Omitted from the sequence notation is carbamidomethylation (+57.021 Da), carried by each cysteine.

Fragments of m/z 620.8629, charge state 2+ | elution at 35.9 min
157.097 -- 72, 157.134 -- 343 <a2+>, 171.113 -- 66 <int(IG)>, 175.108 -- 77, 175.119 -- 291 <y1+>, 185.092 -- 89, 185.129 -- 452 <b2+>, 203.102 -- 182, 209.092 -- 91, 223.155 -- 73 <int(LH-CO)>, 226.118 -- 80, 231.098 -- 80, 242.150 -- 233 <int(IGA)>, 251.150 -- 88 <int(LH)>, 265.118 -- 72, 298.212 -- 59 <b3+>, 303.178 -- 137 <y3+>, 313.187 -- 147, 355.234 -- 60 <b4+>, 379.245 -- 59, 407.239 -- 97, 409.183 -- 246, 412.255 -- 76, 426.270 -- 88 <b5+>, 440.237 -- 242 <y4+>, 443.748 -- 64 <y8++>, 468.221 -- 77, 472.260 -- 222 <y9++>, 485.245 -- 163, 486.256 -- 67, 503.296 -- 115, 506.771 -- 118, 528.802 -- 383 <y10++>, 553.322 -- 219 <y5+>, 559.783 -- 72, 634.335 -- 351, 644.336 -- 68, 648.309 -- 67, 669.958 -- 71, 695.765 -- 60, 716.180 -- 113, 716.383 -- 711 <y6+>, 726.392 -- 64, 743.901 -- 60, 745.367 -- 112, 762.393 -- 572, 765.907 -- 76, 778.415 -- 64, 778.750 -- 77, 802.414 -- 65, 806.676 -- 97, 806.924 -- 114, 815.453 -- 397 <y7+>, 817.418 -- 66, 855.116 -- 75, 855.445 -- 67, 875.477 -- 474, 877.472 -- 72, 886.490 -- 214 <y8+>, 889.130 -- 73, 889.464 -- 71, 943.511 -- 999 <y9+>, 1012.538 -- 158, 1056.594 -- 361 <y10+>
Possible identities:
1. ALIGAVYLHAGR (confidence 99%)
Modified residues: none
Elemental formula: C57H93N17O14
Theoretical neutral mass: 1239.7088 Da
Matched intensity: 53%
Bond coverage: 9 of 11
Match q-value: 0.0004

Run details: Recorded for this sample: organism: Botrytis cinerea; strain: B05.10; material: mycelium; genotype: wild type; medium: YEPD; extract: anti-lactyllysine enriched tryptic peptides. Digestion protease: trypsin. The measurements used Q Exactive HF as the mass spectrometer and HCD for fragmentation.